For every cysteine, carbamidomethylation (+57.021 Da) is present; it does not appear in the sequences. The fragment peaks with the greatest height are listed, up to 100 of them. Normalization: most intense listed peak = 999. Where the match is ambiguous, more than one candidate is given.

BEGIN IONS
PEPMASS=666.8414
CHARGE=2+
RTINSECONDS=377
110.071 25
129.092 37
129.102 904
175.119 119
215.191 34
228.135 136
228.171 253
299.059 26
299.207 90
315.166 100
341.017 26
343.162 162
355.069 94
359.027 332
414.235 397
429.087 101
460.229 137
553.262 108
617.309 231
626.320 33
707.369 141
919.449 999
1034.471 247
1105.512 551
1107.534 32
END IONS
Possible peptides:
1. VKADPDSESTKR (99%)
Molecular formula: C54H93N17O22; Theoretical neutral mass: 1331.6681 Da; Share of listed intensity explained: 64%; Protein match: Talin-1 (A0A7M7H5R8); Residues: 2466-2477; Measured neutral mass: 1331.668 Da
Identified fragments:
- 175.119: y(1)
- 228.171: b(2)
- 299.207: b(3)
- 315.166: internal KAD
- 414.235: b(4)
- 460.229: y(8)++
- 553.262: y(10)++
- 617.309: y(11)++
- 626.320: b(6)
- 707.369: y(6)
- 919.449: y(8)
- 1034.471: y(9)
- 1105.512: y(10)

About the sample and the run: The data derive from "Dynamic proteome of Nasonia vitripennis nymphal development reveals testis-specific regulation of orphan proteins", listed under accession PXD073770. The sample analysed here came from Nasonia vitripennis. Peptides were produced with trypsin as the protease. Run on Q Exactive HF.